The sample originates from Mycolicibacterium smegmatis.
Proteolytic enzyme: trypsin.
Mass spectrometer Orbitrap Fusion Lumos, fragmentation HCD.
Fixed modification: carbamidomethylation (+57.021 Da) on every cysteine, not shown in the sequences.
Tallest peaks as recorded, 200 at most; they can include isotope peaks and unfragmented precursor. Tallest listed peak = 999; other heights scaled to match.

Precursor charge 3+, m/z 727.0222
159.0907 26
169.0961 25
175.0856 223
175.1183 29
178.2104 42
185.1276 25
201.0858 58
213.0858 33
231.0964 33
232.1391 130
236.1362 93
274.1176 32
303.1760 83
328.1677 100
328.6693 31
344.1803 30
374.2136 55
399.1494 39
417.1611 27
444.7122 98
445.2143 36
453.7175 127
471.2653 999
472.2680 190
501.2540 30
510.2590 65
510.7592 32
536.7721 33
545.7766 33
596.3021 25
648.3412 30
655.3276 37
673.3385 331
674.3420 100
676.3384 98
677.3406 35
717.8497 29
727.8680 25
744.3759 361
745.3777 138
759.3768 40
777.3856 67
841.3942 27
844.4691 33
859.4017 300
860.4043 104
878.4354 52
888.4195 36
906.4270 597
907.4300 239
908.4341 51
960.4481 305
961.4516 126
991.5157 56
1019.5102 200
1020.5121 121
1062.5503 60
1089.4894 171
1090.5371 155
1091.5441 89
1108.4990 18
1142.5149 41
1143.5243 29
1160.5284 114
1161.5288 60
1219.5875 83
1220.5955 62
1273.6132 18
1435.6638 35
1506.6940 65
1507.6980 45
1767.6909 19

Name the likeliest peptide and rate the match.
LRDAGYTELAETDAW(ox)PAAGR
Probability: 0.90
Alternatives: none found

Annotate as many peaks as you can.
159.0907 [imm(W)] | 169.0961 [internal PA] | 175.1183 [y1] | 185.1276 [internal LA] | 201.0858 [internal AE] | 213.0858 [internal TE-H2O] | 231.0964 [internal TE] | 232.1391 [y2] | 236.1362 [y5++] | 274.1176 [internal AW(ox)] | 303.1760 [y3] | 344.1803 [internal TEL] | 374.2136 [y4] | 417.1611 [internal AETD] | 444.7122 [b8-H2O++] | 445.2143 [b8-H2O++ 13C] | 453.7175 [b8++] | 471.2653 [y5] | 472.2680 [y5 13C] | 501.2540 [b9-H2O++] | 510.2590 [b9++] | 510.7592 [b9++ 13C] | 536.7721 [b10-H2O++] | 545.7766 [b10++] | 648.3412 [a6] | 673.3385 [y6] | 674.3420 [y6 13C] | 676.3384 [b6] | 677.3406 [b6 13C] | 744.3759 [y7] | 745.3777 [y7 13C] | 759.3768 [b7-H2O] | 777.3856 [b7] | 841.3942 [y8-H2O] | 859.4017 [y8] | 860.4043 [y8 13C] | 878.4354 [a8] | 888.4195 [b8-H2O] | 906.4270 [b8] | 907.4300 [b8 13C] | 908.4341 [b8 13C2] | 960.4481 [y9] | 961.4516 [y9 13C] | 991.5157 [a9] | 1019.5102 [b9] | 1020.5121 [b9 13C] | 1089.4894 [y10] | 1142.5149 [y11-H2O] | 1143.5243 [y11-H2O 13C] | 1160.5284 [y11] | 1161.5288 [y11 13C] | 1219.5875 [b11] | 1220.5955 [b11 13C] | 1273.6132 [y12] | 1435.6638 [b13] | 1506.6940 [b14] | 1507.6980 [b14 13C]

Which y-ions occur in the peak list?
y1, y2, y3, y4, y5, y6, y7, y8, y9, y10, y11 and y12.

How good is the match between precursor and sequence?
A theoretical m/z of 727.0187 puts the error at +4.9 ppm.